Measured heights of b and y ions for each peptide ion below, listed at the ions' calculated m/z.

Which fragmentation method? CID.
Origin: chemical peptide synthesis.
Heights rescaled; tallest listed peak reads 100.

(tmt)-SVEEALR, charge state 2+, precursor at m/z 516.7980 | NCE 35
	175.119=51 "y1"
	288.203=5 "y2"
	317.202=17 "b1"
	359.240=82 "y3"
	416.271=16 "b2"
	488.283=63 "y4"
	545.313=61 "b3"
	617.325=9 "y5"
	674.356=100 "b4"
	716.394=18 "y6"
	745.393=98 "b5"
	858.477=65 "b6"

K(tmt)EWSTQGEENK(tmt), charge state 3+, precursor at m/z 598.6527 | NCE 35
	244.158=1 "b2^2"
	310.184=3 "y3^2"
	337.197=4 "b3^2"
	374.706=3 "y4^2"
	376.276=41 "y1"
	380.713=4 "b4^2"
	403.216=10 "y5^2"
	431.237=5 "b5^2"
	467.246=22 "y6^2"
	487.308=23 "b2"
	490.319=76 "y2"
	495.266=67 "b6^2"
	517.769=21 "y7^2"
	523.777=32 "b7^2"
	561.285=9 "y8^2"
	588.298=43 "b8^2"
	619.361=65 "y3"
	652.820=100 "b9^2"
	654.325=20 "y9^2"
	673.387=25 "b3"
	709.841=54 "b10^2"
	718.846=5 "y10^2"
	748.404=17 "y4"
	760.419=25 "b4"
	805.425=68 "y5"
	861.467=17 "b5"
	933.484=7 "y6"
	989.525=15 "b6"
	1034.532=1 "y7"
	1046.547=4 "b7"
	1175.589=2 "b8"

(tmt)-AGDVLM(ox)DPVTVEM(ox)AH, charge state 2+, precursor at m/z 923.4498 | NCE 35
	301.207=7 "b1"
	473.256=40 "b3"
	503.192=13 "y4"
	572.324=13 "b4"
	602.260=7 "y5"
	685.408=13 "b5"
	703.308=20 "y6"
	744.839=7 "y13^2"
	832.444=13 "b6"
	899.429=73 "y8"
	947.471=100 "b7"
	1143.592=33 "b9"
	1244.639=13 "b10"
	1343.708=20 "b11"
	1373.644=13 "y12"
	1472.750=13 "b12"
	1619.786=7 "b13"
	1690.823=27 "b14"

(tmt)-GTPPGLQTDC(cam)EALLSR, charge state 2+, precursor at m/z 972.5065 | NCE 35
	287.192=4 "b1"
	375.235=4 "y3"
	388.239=46 "b2"
	559.356=27 "y5"
	639.366=8 "b5"
	752.450=19 "b6"
	829.414=2 "y15^2"
	848.429=100 "y7"
	880.509=15 "b7"
	981.557=4 "b8"
	1064.504=17 "y9"
	1096.584=58 "b9"
	1192.563=15 "y10"
	1256.614=2 "b10"
	1305.647=6 "y11"
	1362.668=17 "y12"
	1385.657=12 "b11"
	1456.694=6 "b12"
	1459.721=23 "y13"
	1556.774=79 "y14"
	1569.778=8 "b13"
	1657.821=4 "y15"
	1682.862=4 "b14"
	1769.894=8 "b15"

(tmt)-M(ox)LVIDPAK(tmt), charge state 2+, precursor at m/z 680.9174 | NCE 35
	376.276=7 "y1"
	377.206=4 "b1"
	490.290=3 "b2"
	544.366=100 "y3"
	589.358=7 "b3"
	659.393=6 "y4"
	702.442=4 "b4"
	772.477=8 "y5"
	817.469=59 "b5"
	871.545=4 "y6"
	984.629=4 "y7"
	985.559=3 "b7"

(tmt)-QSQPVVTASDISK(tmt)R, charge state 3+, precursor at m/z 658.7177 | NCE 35
	266.692=1 "y2^2"
	310.208=4 "y3^2"
	358.229=23 "b1"
	366.750=100 "y4^2"
	424.264=4 "y5^2"
	445.261=11 "b2"
	467.780=5 "y6^2"
	503.298=5 "y7^2"
	532.377=2 "y2"
	553.822=10 "y8^2"
	573.319=60 "b3"
	603.356=13 "y9^2"
	619.409=6 "y3"
	670.372=3 "b4"
	701.417=61 "y11^2"
	732.493=13 "y4"
	765.446=6 "y12^2"
	769.441=24 "b5"
	808.962=52 "y13^2"
	847.520=5 "y5"
	868.509=15 "b6"
	900.517=37 "b13^2"
	934.552=10 "y6"
	969.557=4 "b7"
	1005.589=7 "y7"
	1040.594=2 "b8"
	1106.637=16 "y8"
	1127.626=2 "b9"
	1205.705=6 "y9"
	1242.653=25 "b10"
	1355.737=2 "b11"
	1401.826=6 "y11"
	1442.769=1 "b12"